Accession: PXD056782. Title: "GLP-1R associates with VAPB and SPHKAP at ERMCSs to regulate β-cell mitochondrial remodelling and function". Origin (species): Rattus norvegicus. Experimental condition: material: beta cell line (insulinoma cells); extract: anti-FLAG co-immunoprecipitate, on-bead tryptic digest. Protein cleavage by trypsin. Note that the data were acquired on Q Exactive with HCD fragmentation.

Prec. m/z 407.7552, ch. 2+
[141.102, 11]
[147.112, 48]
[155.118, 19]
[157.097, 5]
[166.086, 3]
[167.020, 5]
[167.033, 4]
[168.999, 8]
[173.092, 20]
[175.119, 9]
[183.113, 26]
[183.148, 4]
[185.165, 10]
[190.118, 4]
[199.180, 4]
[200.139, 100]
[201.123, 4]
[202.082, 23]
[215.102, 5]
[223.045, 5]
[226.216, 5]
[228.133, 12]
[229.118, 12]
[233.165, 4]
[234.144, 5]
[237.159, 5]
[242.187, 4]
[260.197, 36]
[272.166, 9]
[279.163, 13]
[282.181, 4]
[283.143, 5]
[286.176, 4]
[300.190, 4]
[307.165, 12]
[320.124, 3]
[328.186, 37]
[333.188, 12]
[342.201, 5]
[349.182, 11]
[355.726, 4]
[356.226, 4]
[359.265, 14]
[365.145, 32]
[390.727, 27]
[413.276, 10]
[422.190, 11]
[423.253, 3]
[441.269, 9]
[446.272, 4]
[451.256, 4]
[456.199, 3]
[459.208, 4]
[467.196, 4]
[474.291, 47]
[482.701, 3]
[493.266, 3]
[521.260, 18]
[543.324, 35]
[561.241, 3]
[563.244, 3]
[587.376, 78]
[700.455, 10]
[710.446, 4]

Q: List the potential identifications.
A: NLLDVIK (prob. 99%)

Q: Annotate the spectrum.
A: y1 +K at 147.112, y2 +I at 260.197, y3 +V at 359.265, y4 +D at 474.291, y5 +L at 587.376, y6 +L at 700.455, b2 +NL at 228.133, y2-H2O at 242.187, a2 at 200.139, LD-CO internal at 201.123, DV internal at 215.102, LD internal at 229.118, LDV internal at 328.186, LLD internal at 342.201, LLDV internal at 441.269

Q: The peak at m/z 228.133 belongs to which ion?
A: mz=228.133; ion=b2; description=the first 2 residues (NL), charge 1+

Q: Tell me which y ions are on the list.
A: y1, y2, y3, y4, y5 and y6.

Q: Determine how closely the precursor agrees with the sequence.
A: The error is -0.2 ppm relative to the theoretical m/z of 407.7553.

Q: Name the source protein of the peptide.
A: Small ribosomal subunit protein mS31 (Mrps31, B0BN56), residues 89 to 95 (not unique: other genes encoding it, 2).